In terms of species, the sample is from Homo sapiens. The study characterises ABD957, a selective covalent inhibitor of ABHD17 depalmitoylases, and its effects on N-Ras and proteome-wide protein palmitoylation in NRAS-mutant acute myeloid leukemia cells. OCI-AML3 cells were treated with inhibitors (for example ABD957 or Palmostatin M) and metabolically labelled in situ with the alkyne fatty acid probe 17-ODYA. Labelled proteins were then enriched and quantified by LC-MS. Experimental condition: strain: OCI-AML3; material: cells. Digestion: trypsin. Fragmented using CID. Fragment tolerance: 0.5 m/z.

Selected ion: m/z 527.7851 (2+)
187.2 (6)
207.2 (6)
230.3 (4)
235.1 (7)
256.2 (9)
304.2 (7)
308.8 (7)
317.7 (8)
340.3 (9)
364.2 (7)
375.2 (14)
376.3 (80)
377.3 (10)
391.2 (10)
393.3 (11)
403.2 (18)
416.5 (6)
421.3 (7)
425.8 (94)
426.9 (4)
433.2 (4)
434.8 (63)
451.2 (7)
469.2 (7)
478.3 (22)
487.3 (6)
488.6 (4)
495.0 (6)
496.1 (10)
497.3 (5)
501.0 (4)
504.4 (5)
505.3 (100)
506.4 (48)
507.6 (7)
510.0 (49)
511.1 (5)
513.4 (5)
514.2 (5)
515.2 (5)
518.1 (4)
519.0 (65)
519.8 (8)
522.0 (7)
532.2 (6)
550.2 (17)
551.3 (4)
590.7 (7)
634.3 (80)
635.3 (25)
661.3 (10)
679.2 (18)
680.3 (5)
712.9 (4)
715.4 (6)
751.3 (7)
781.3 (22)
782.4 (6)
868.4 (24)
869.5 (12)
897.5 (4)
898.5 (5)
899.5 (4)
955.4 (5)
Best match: VSSFEEK(tmt) (0.99)
Modifications: a TMT 6/10/11-plex tag on K7; Formula: C44[13C]4H76N9[15N]O16; Theoretical neutral mass: 1053.5545 Da; Precursor error: +1.1 ppm; Bond coverage: 6 of 6; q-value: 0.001; From protein: Malate dehydrogenase, mitochondrial (MDH2, P40926); Location: 308-314; Protein's organism: Homo sapiens; Neutral mass: 1053.556 Da
Peak annotations:
376.3	y1
505.3	y2
634.3	y3
781.3	y4
391.2	y4^2+
868.4	y5
434.8	y5^2+
955.4	y6
478.3	y6^2+
187.2	b2
421.3	b4
550.2	b5
679.2	b6
487.3	y2-H2O
425.8	y5-H2O^2+
256.2	b3-H2O
403.2	b4-H2O
532.2	b5-H2O
661.3	b6-H2O
519.0	parent-H2O^2+
377.3	y1 isotope
551.3	b5 isotope
635.3	y3 isotope
680.3	b6 isotope
782.4	y4 isotope
869.5	y5 isotope